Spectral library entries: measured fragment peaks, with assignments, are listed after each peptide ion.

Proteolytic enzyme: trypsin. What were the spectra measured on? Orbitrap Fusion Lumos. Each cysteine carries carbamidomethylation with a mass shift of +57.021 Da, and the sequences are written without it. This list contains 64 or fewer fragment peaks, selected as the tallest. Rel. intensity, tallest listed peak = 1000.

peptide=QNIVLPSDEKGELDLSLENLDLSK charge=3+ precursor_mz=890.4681
'101.071' '108' = a1
'129.102' '469' = y1-H2O
'130.086' '105' = y1-NH3
'147.113' '160' = y1
'181.060' '230'
'185.165' '181' = internal IV-CO
'198.087' '329'
'200.139' '148' = internal NI-CO
'201.123' '131' = internal LS
'213.159' '122' = internal IV
'216.134' '96' = y2-H2O
'225.098' '592' = b2-H2O
'226.082' '478' = b2-NH3
'228.134' '232' = internal NI
'234.145' '462' = y2
'240.134' '140'
'243.109' '997' = b2
'244.116' '112'
'282.108' '140' = internal PSD-H2O
'294.144' '218'
'300.119' '351' = internal PSD
'311.171' '794'
'328.197' '98' = a3
'338.181' '407' = b3-H2O
'339.165' '1000' = b3-NH3
'343.160' '106' = internal NLD
'347.229' '415' = y3
'356.193' '860' = b3
'393.214' '134'
'401.166' '137'
'410.237' '394'
'429.162' '486' = internal PSDE
'437.250' '403' = b4-H2O
'438.235' '520' = b4-NH3
'455.259' '248' = b4
'462.256' '421' = y4
'543.269' '98'
'550.333' '385' = b5-H2O
'557.256' '394' = internal PSDEK
'575.341' '209' = y5
'672.324' '171'
'689.382' '384' = y6
'743.312' '267'
'785.400' '155'
'818.425' '323' = y7
'856.403' '355'
'931.512' '262' = y8
'971.433' '383'
'1018.540' '542' = y9
'1084.515' '368'
'1131.630' '386' = y10
'1153.550' '115'
'1171.541' '171'
'1246.645' '348' = y11
'1284.636' '108'
'1359.718' '112'
'1360.739' '166'
'1413.672' '110'
'1527.759' '124'
'1545.794' '406' = y14
'1755.833' '110'
'2084.021' '203' = y19-H2O
'2102.046' '812' = y19
'2216.139' '222'
Confidence: 99%

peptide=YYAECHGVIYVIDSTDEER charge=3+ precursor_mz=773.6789
'110.071' '30' = Imm-H
'129.101' '30'
'133.043' '66' = Imm-C(cam)
'136.075' '767' = Imm-Y
'175.119' '154' = y1
'178.064' '95'
'180.060' '30'
'181.060' '38'
'185.164' '43'
'198.086' '29'
'235.143' '79' = internal YV-CO
'249.158' '42' = internal IY-CO
'263.138' '50' = internal YV
'274.186' '219'
'277.153' '42' = internal IY
'289.094' '291'
'299.138' '307' = a2
'304.160' '146' = y2
'306.124' '32'
'327.134' '97' = b2
'398.166' '30' = b3
'417.155' '105'
'419.153' '49'
'433.203' '204' = y3
'454.187' '39' = internal CHGV
'548.233' '82' = y4
'555.185' '58'
'614.775' '32'
'626.270' '58'
'630.354' '103'
'642.343' '66'
'649.278' '109' = y5
'654.268' '107'
'677.902' '37'
'736.308' '588' = y6
'745.439' '34'
'755.427' '33'
'767.346' '111'
'817.341' '44'
'824.302' '64' = b6
'833.326' '45' = y7-H2O
'834.316' '49' = y7-NH3
'851.336' '926' = y7
'881.321' '154' = b7
'930.413' '142'
'946.417' '32' = y8-H2O
'952.395' '237' = a8
'959.507' '33'
'961.516' '39'
'964.420' '693' = y8
'980.389' '494' = b8
'1032.544' '37'
'1063.487' '229' = y9
'1065.483' '133' = a9
'1093.473' '472' = b9
'1095.468' '75'
'1128.604' '1000'
'1226.550' '207' = y10
'1240.639' '85'
'1256.527' '230' = b10
'1258.622' '37'
'1339.640' '106' = y11
'1355.591' '43'
'1495.708' '41'
Confidence: 99%

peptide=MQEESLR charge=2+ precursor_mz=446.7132
'101.071' '19' = Imm-Q
'102.055' '18' = Imm-E
'104.053' '581' = Imm-M
'110.071' '25'
'117.037' '13'
'129.102' '17'
'130.086' '16'
'136.075' '55'
'141.102' '23'
'147.113' '34'
'149.074' '275'
'158.092' '47' = y1-NH3
'167.081' '22'
'173.128' '28' = internal SL-CO
'175.119' '196' = y1
'192.102' '35'
'195.076' '21'
'201.122' '25' = internal SL
'212.103' '19'
'213.087' '29'
'223.107' '41'
'226.053' '20'
'232.111' '17' = a2
'241.081' '47'
'243.079' '106' = b2-NH3
'258.110' '26' = internal QE
'260.106' '136' = b2
'271.175' '48' = y2-NH3
'288.202' '48' = y2
'290.113' '15'
'319.169' '14'
'328.114' '20' = internal EES-H2O
'333.192' '22'
'346.124' '23' = internal EES
'358.207' '28' = y3-NH3
'375.235' '218' = y3
'389.147' '13' = b3
'393.178' '19'
'395.188' '13'
'403.694' '16'
'416.225' '57'
'438.206' '35'
'439.146' '20'
'457.159' '16'
'471.910' '16'
'473.246' '97'
'486.267' '48' = y4-H2O
'504.277' '298' = y4
'560.277' '37'
'597.297' '16'
'615.306' '152' = y5-H2O
'633.319' '1000' = y5
'643.314' '16'
'671.310' '58'
'673.314' '16'
'725.356' '32'
'726.346' '27'
'743.367' '333' = y6-H2O
'744.352' '477' = y6-NH3
'761.377' '406' = y6
'771.363' '30'
'798.367' '38'
'857.380' '100'
'1276.665' '53'
Confidence: 99%

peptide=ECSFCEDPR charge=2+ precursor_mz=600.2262
'102.055' '27' = a1
'110.071' '14'
'120.081' '45' = Imm-F
'129.066' '114'
'133.043' '25' = Imm-C(cam)
'136.076' '54'
'140.070' '12'
'147.076' '35'
'166.061' '18'
'173.092' '14'
'175.119' '89' = y1
'181.061' '23'
'185.092' '10'
'199.071' '13'
'203.102' '98'
'207.112' '45'
'223.155' '23'
'231.097' '119'
'234.122' '15'
'240.096' '16'
'243.135' '15'
'244.075' '55'
'249.160' '20'
'250.081' '34'
'251.149' '50'
'255.144' '34' = y2-NH3
'268.092' '52'
'272.070' '85' = b2-H2O
'272.171' '1000' = y2
'290.080' '68' = b2
'304.161' '97'
'308.106' '18' = internal FC
'331.109' '14'
'341.091' '49'
'358.158' '19'
'359.101' '86' = b3-H2O
'364.234' '11'
'369.153' '16'
'377.117' '20'
'387.097' '11' = internal CED-H2O
'387.198' '12' = y3
'394.159' '42'
'405.106' '55' = internal CED
'460.163' '12'
'478.176' '27'
'488.160' '21'
'506.171' '13' = b4-H2O
'516.239' '36' = y4
'552.170' '15'
'560.292' '26'
'604.267' '30'
'676.270' '170' = y5
'691.299' '68'
'692.302' '114'
'804.382' '32'
'805.386' '78'
'823.338' '88' = y6
'835.348' '38'
'910.370' '209' = y7
'948.431' '70'
'967.448' '22'
'968.448' '152'
'1085.490' '37'
Confidence: 99%